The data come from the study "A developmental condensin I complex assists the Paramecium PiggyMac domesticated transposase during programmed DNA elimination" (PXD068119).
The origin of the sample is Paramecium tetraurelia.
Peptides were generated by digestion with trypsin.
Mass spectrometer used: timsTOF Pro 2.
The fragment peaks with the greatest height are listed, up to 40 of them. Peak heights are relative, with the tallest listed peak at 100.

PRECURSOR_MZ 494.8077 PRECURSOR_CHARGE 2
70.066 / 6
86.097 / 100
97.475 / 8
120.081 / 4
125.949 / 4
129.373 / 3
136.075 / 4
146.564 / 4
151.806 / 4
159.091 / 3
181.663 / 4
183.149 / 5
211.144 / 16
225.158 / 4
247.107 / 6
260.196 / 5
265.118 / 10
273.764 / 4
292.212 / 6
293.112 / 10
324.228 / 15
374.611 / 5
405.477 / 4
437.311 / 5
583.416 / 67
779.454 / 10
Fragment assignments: y2 +LK 260.196 | y5 +PII 583.416 | y5 2+ 292.212 | b2 +EY 293.112 | a2 265.118 | int. IP-CO 183.149 | int. IP 211.144 | int. IPI 324.228 | int. IPII 437.311 | P immonium 70.066 | L/I immonium 86.097 | Y immonium 136.075
Best hit: EYIPIILK
Match probability: 40%
Alternatives: EYIPLLLK, probability 40%
The sequence fits with Ile and with Leu.
Neutral mass: 987.601 Da